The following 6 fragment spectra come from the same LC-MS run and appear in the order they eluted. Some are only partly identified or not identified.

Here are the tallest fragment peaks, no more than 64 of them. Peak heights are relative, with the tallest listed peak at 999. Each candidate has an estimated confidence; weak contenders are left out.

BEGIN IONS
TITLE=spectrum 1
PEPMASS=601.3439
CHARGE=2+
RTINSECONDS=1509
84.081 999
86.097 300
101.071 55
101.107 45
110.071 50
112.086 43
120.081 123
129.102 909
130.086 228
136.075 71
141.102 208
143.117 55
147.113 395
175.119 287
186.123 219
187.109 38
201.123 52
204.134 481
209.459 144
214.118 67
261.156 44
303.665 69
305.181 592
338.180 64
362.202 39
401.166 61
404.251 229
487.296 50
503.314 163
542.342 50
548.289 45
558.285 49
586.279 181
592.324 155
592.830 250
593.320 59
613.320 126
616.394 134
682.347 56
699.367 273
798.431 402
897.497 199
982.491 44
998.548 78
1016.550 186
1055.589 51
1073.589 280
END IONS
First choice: KGD[Carbamidomethyl]EVIVVTGK
Confidence in the match: very low
Close rivals: KGDE[Carbamidomethyl]VIVVTGK [very low]
Ion assignments, taking the likeliest candidate: K-NH3 immonium 84.08 | y1-H2O 129.10 | y3 305.18 | y2 204.13 | b7 798.43 | y1 147.11 | L/I immonium 86.10 | y10 1073.59 | b6 699.37 | precursor-NH3++ 592.83 | y4 404.25 | y1-NH3 130.09 | b2 186.12 | b8 897.50 | y9 1016.55 | b5 586.28 | y5 503.31 | y6 616.39 | b9 998.55 | internal D[Carbamidomethyl]EV 401.17 | b6-NH3 682.35 | internal VT 201.12 | b10 1055.59 | a5 558.29 | a1 101.11 | y2-NH3 187.11

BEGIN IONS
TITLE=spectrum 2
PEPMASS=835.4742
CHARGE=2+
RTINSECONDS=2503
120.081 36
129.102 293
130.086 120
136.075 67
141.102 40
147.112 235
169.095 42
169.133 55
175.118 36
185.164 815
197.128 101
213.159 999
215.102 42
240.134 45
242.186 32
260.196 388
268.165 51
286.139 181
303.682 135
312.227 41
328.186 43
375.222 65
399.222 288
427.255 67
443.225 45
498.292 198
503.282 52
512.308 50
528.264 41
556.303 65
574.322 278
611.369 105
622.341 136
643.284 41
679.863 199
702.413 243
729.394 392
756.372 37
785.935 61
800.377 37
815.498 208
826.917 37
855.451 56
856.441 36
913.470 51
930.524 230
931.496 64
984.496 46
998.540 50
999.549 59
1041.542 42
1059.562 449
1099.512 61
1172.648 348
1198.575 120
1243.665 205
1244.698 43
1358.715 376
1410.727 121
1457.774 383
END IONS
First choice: VIVDALEDVK[Methyl]AQDIK
Confidence in the match: very low
Close rivals: VIVDALED[Methyl]VKAQDIK [very low]
Ion assignments, taking the likeliest candidate: b2 213.16 | a2 185.16 | y9 1059.56 | y13++ 729.39 | y2 260.20 | y13 1457.77 | y12 1358.72 | y10 1172.65 | y1-H2O 129.10 | internal IVDA 399.22 | y5 574.32 | y1 147.11 | y8 930.52 | y7 815.50 | y12++ 679.86 | b5 498.29 | internal VDA 286.14 | y11++ 622.34 | b13 1410.73 | y1-NH3 130.09 | b6 611.37 | b4 427.26 | y3 375.22 | y5-H2O 556.30 | y14++ 785.94 | b8 855.45 | y4 503.28 | internal IVD 328.19 | y9-H2O 1041.54 | internal VD 215.10 | b3 312.23 | y2-H2O 242.19

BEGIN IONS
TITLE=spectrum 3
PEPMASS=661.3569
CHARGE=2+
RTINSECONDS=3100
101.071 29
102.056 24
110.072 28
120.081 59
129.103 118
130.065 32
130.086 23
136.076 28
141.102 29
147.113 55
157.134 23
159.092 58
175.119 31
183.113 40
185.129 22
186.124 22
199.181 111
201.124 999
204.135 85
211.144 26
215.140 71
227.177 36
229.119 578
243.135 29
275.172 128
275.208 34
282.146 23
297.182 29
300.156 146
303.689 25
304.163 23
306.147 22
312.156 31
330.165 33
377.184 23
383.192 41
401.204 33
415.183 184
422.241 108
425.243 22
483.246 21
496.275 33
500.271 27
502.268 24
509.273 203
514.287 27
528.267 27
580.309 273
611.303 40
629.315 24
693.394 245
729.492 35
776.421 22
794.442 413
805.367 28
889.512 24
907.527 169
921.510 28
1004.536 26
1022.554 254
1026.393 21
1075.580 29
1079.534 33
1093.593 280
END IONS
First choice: not identified

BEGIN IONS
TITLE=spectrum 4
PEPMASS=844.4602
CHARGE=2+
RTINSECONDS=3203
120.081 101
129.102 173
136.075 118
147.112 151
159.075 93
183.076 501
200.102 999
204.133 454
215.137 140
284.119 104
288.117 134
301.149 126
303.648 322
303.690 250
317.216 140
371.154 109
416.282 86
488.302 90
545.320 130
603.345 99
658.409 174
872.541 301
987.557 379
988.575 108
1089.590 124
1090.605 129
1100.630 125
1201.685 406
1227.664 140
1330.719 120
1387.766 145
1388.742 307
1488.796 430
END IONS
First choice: not identified

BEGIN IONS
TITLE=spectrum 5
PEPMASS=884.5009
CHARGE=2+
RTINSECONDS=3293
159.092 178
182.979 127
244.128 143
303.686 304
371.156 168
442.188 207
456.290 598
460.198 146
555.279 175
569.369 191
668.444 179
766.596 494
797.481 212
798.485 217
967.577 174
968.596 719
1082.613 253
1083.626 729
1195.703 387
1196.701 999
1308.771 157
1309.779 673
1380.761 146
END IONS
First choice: no reliable match

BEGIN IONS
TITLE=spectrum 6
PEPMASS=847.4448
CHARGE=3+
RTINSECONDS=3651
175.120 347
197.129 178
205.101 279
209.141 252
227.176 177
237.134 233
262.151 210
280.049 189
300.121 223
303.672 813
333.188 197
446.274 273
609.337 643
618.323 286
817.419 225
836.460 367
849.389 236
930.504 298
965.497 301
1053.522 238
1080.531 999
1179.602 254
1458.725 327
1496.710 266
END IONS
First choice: TMGLDSVLIITDTVDENLYLASR at M+1
Confidence in the match: medium
Close rivals: AM[Oxidation]GLESVLIITDTVDENLYLASR at M+1 [very low]
Ion assignments, taking the likeliest candidate: y9 1080.53 | y5 609.34 | y7 836.46 | y1 175.12 | y8 965.50 | b9 930.50 | a2 205.10 | y4 446.27 | y13 1496.71 | y10 1179.60 | b8 817.42 | y2 262.15 | y3 333.19 | internal LI 227.18

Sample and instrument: Source organism: Burkholderia sp. H5.7(2011). Sample conditions: strain: SRS-46; genome: SAMN08567954; material: cells; treatment: uranyl nitrate; dose: 1000 µM uranium; time: 1 day; medium: 4 M medium with 0.04% yeast extract. Proteins were digested with trypsin. Instrument of acquisition: Q Exactive.